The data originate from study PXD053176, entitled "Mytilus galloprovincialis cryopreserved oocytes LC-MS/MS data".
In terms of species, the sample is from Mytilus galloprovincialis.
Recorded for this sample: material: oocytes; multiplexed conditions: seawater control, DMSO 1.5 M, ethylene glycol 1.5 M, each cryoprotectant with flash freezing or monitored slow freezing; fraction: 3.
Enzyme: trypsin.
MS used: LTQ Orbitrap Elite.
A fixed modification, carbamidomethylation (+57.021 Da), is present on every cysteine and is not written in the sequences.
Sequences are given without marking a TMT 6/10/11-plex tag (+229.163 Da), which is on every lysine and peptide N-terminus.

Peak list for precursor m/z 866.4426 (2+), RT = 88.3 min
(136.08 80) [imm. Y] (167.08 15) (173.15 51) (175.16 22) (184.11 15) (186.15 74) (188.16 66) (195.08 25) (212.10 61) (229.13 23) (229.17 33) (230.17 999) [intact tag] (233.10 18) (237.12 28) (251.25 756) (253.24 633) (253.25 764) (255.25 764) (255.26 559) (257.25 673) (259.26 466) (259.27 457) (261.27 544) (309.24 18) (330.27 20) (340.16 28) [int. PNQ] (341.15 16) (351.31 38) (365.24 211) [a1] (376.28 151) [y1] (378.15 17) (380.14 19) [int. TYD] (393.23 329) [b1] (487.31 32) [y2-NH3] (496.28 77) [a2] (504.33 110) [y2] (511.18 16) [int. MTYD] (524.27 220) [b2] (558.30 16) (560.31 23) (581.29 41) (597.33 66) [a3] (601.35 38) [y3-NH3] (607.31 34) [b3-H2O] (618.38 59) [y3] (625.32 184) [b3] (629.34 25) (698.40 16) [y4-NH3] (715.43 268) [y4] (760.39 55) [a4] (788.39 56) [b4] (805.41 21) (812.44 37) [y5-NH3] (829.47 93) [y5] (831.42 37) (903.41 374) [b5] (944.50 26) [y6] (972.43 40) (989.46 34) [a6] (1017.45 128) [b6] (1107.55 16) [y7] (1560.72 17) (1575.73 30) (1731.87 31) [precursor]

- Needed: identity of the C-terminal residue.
  The residue is lysine (K).

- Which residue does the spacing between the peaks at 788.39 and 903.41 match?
  Measured gap 115.02 versus residue mass 115.03: a match to aspartate (D).

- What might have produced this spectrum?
  YMTYDNPNQK
Confidence in the match: 99%
Not ruled out: none close

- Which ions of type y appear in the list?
  y1, y2, y3, y4, y5, y6 and y7.